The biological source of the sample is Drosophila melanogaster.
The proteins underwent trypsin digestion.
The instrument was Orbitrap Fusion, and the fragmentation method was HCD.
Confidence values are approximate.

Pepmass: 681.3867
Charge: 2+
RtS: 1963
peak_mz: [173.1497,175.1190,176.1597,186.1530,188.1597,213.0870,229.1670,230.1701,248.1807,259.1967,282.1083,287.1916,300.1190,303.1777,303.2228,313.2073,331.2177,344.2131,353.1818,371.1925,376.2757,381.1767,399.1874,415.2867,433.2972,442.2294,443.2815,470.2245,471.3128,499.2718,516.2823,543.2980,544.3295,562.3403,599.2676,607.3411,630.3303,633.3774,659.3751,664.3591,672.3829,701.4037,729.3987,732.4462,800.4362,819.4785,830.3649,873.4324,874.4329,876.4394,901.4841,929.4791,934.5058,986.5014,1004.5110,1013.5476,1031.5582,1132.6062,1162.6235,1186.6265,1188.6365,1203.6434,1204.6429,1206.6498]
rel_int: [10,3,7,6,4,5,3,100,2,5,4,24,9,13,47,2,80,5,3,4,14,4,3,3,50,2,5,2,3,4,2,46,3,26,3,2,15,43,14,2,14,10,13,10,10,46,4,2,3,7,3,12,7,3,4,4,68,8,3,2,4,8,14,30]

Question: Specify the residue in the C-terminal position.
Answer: The residue is lysine (K).

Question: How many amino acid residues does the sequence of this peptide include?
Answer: Residues: 9.

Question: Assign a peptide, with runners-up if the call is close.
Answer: [+229.1629]-TPDSVAEGK[+229.1629] (high, 99%)

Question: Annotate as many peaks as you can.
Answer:
- internal PD, 213.0870
- intact tag, 230.1701
- internal PDS-H2O, 282.1083
- internal PDS, 300.1190
- a_1, 303.2228
- b_1, 331.2177
- y_1, 376.2757
- internal PDSV, 399.1874
- y_2-H2O, 415.2867
- y_2, 433.2972
- internal PDSVA, 470.2245
- y_8(2+), 516.2823
- b_3, 543.2980
- y_3-H2O, 544.3295
- y_3, 562.3403
- internal PDSVAE, 599.2676
- b_4, 630.3303
- y_4, 633.3774
- prec-H2O(2+), 672.3829
- a_5, 701.4037
- b_5, 729.3987
- y_5, 732.4462
- b_6, 800.4362
- y_6, 819.4785
- a_7, 901.4841
- b_7, 929.4791
- y_7, 934.5058
- b_8, 986.5014
- y_8-H2O, 1013.5476
- y_8, 1031.5582